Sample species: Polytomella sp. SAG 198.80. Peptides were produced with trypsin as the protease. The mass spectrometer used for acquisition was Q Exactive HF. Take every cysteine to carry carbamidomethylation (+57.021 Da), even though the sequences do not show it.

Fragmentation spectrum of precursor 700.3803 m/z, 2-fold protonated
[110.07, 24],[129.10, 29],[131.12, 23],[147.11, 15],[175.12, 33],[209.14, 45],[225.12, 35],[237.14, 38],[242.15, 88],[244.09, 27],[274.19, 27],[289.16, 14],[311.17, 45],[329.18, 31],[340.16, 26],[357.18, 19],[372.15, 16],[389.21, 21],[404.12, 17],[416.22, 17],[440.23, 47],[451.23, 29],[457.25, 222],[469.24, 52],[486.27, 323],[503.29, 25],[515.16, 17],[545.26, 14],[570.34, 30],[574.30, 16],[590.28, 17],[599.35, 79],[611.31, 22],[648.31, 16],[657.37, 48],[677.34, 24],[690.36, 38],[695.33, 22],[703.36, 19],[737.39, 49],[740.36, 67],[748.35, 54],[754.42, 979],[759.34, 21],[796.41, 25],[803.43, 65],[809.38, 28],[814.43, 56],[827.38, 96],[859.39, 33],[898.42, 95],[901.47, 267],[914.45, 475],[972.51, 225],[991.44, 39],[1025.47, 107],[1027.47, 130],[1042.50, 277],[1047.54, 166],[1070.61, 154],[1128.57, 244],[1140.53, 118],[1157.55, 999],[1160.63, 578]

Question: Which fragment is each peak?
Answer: y4 = 486.27 | y8 = 901.47 | y9 = 972.51 | b2 = 242.15 | y5 = 599.35 | y4-NH3 = 469.24 | b3-H2O = 311.17 | b2-NH3 = 225.12 | b3 = 329.18 | y1-H2O = 129.10 | y3 = 389.21 | y1 = 147.11

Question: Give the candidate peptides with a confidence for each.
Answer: LQSVASSQLPNQK [near certain]

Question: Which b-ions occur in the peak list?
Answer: b2 and b3.